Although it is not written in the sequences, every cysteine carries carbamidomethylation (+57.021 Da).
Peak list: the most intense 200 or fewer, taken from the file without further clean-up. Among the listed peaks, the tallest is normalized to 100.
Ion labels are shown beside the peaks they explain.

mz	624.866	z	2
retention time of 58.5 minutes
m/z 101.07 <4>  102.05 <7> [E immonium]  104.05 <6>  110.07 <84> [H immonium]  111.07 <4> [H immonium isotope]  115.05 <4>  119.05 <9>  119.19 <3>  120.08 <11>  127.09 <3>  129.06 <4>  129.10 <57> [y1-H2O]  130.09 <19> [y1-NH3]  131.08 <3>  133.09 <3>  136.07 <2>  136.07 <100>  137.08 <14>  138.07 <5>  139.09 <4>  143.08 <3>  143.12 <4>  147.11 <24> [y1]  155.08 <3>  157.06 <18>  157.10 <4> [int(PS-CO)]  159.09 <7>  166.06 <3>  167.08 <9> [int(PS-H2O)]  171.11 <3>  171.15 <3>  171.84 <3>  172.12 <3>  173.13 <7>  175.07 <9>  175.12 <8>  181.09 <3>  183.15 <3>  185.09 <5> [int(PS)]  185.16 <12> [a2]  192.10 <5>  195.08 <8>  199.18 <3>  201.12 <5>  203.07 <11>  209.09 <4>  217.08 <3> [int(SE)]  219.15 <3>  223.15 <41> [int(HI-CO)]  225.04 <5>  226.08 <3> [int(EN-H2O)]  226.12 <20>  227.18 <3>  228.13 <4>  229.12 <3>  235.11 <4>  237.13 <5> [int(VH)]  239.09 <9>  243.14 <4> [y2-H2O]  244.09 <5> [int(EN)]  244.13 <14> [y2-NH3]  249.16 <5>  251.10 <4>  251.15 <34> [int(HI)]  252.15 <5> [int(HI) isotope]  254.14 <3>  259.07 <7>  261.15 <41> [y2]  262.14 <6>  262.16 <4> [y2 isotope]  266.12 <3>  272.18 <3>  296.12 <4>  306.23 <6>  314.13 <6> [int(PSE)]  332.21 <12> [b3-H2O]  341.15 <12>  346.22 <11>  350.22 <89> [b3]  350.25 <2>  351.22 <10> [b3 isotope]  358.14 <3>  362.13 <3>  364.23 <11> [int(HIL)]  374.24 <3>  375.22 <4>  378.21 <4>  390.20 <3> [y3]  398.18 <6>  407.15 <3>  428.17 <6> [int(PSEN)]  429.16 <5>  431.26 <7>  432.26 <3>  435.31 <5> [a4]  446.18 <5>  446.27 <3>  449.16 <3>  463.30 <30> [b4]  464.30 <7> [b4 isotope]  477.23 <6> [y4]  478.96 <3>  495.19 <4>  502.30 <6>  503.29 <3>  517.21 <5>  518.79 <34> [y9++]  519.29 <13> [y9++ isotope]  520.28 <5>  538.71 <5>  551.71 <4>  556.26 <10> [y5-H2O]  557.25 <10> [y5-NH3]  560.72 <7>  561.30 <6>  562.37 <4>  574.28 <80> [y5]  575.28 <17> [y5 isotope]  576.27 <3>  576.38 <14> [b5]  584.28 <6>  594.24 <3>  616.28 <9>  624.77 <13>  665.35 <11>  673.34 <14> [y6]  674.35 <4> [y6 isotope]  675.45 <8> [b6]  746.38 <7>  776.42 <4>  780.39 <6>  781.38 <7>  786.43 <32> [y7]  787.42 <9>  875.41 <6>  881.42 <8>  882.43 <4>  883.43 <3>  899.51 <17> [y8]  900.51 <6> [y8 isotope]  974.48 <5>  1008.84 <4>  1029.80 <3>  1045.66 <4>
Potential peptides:
#1 LVHILVPSENK: very strong, 99%
Modifications: none
Molecular formula: C57H97N15O16
Explained intensity: 57%
Bonds covered: 9 of 10
Residues the ladder does not order: L1-V2

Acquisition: Digest: trypsin. Peptides were fragmented with HCD and the spectra were recorded on Q Exactive.